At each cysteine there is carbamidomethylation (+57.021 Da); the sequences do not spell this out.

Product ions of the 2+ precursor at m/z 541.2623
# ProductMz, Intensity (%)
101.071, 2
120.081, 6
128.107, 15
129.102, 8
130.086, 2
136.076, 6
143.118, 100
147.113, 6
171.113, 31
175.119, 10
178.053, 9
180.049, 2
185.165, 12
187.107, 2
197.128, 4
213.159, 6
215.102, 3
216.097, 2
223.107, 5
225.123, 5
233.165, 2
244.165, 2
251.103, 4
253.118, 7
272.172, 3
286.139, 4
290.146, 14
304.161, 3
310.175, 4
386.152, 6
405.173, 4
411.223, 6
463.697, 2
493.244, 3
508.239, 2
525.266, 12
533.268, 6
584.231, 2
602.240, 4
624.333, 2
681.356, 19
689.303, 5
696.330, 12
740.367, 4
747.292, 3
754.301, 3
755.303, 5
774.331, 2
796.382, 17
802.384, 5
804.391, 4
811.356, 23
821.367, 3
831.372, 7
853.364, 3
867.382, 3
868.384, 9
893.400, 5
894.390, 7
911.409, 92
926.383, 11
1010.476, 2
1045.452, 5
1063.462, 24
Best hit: AVDDGVNTYK (0.99)
Modified residues: none
Elemental formula: C46H72N12O18
Bonds covered: 9 of 9
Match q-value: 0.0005
Order not fixed by the main ion series: none
Peak assignments: 129.102 y(1)-H2O+, 130.086 y(1)-NH3+, 136.076 imm Y, 143.118 a(2)+, 147.113 y(1)+, 171.113 b(2)+, 187.107 internal-VD-CO, 215.102 internal-VD, 216.097 internal-NT, 286.139 b(3)+, 304.161 y(5)-NH3++, 310.175 y(2)+, 411.223 y(3)+, 508.239 y(4)-NH3+, 525.266 y(4)+, 624.333 y(5)+, 681.356 y(6)+, 796.382 y(7)+, 893.400 y(8)-H2O+, 894.390 y(8)-NH3+, 911.409 y(8)+, 1010.476 y(9)+

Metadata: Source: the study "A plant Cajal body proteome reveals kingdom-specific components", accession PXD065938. The biological material was derived from Nicotiana benthamiana. Recorded for this sample: material: leaf nuclear fractions and isolated Cajal bodies; extract: fluorescence-activated sorted nuclei and particles, crosslink reversed; method: label-free, Orbitrap Exploris 480, top20 HCD; pooled peak list. Enzyme used for proteolysis: trypsin. Fragments with a clear isotope pattern were recalculated as singly charged ions.